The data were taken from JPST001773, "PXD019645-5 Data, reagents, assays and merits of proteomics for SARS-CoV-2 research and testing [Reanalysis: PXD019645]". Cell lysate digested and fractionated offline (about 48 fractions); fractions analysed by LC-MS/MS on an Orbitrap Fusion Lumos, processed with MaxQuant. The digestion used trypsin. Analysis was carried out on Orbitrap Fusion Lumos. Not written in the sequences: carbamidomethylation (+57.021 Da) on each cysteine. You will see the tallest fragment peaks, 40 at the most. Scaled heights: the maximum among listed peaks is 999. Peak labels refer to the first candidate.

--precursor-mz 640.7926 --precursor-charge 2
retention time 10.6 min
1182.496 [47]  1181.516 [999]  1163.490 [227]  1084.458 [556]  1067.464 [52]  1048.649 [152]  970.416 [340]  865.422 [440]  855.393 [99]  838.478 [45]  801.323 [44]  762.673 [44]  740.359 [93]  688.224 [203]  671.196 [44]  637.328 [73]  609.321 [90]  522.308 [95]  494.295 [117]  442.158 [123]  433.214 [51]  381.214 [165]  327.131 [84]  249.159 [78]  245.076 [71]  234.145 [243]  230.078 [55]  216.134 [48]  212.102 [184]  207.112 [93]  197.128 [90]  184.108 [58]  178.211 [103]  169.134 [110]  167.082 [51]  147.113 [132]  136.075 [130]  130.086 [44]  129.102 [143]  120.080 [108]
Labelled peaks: [(147.11, "y1 +K"), (234.15, "y2 +S"), (381.21, "y3 +F"), (494.30, "y4 +I"), (609.32, "y5 +D"), (740.36, "y6 +M"), (855.39, "y7 +D"), (970.42, "y8 +D"), (1084.46, "y9 +N"), (1181.52, "y10 +P"), (197.13, "b2 +VP"), (129.10, "y1-18"), (130.09, "y1-17"), (216.13, "y2-18"), (1163.49, "y10-18"), (169.13, "a2"), (184.11, "int PN-28"), (212.10, "int PN"), (230.08, "int ND"), (327.13, "int PND"), (442.16, "int PNDD"), (688.22, "int PNDDMD"), (120.08, "imm. F")]
Top hit: VPNDDMDIFSK
Conf.: very strong, 99%
Mods: none; Elemental formula: C55H85N13O20S; Calculated monoisotopic mass: 1279.5755 Da; Matched intensity: 73%; Bond coverage: 10 of 10; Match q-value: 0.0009; Precursor neutral mass: 1279.571 Da; Order not shown by the fragments: none